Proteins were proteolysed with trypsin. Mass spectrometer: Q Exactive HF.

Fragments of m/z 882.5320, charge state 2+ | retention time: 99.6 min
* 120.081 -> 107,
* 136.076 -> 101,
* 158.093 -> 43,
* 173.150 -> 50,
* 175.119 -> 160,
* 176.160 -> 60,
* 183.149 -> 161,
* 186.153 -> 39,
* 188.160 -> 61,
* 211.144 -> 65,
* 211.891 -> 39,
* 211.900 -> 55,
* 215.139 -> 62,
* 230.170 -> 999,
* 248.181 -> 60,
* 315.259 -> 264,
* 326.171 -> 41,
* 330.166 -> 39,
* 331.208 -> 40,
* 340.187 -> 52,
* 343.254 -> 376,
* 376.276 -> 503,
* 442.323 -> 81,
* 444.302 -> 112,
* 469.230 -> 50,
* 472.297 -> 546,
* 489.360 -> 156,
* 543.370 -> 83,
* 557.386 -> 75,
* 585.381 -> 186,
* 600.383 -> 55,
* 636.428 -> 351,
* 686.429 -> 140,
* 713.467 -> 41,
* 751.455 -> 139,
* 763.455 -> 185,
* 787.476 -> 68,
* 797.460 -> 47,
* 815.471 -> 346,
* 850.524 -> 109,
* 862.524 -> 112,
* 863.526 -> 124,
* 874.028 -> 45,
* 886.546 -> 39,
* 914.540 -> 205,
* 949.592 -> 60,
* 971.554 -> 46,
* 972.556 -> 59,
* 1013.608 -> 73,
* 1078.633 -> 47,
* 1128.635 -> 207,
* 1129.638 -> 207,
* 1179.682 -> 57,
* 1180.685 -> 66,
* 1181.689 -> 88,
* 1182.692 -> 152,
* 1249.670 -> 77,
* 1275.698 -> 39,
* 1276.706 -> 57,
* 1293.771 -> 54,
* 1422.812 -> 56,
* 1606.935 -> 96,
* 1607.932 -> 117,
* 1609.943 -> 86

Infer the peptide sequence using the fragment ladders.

Precursor m/z 882.5320 at 2+ works out to 1763.049 Da neutral mass.

y series, read from the C-terminus, beginning at water plus a proton (19.018):
y1 376.276: +357.258 = K(+229.16)
y2 489.360: +113.084 = L/I
y3 636.428: +147.068 = F
y4 751.455: +115.027 = D
y5 850.524: +99.069 = V
y6 949.592: +99.068 = V
y7 1078.633: +129.041 = E
y8 1179.682: +101.049 = T
Step from the last y ion to MH+: 584.37 = an unread stretch

The b ions, taken from the N-terminus, build up from a proton (1.007):
b1 343.254: +342.247 = L/I with the terminal +229.16
b2 472.297: +129.043 = E
b3 585.381: +113.084 = L/I
b4 686.429: +101.048 = T
b5 815.471: +129.042 = E
b6 914.540: +99.069 = V
b7 1013.608: +99.068 = V
b8 1128.635: +115.027 = D
b9 1275.698: +147.063 = F
Delta mass, final b ion to full peptide (MH+ minus water): 470.35 = perhaps K(+229.16) + L/I (order unknown)

[+229.1629]-LELTEVVDFLK[+229.1629] matches; calculated mass 1763.049 Da. Caveat: nothing in these steps tells L from I.

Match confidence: very strong, 99%
Interpreted peaks: 230.170 (intact tag), 472.297 (b2+), 376.276 (y1+), 343.254 (b1+), 636.428 (y3+), 815.471 (b5+), 315.259 (a1+), 1128.635 (b8+), 1129.638 (b8+ iso1), 914.540 (b6+), 585.381 (b3+), 489.360 (y2+), 686.429 (b4+), 751.455 (y4+), 444.302 (a2+), 850.524 (y5+), 120.081 (imm(F)), 1181.689 (y8+ iso2), 557.386 (a3+), 1013.608 (b7+), 787.476 (a5+), 1180.685 (y8+ iso1), 215.139 (int LT), 949.592 (y6+), 1276.706 (b9+ iso1), 1179.682 (y8+), 797.460 (b5-H2O+), 1078.633 (y7+), 330.166 (int TEV), 886.546 (a6+), 1275.698 (b9+)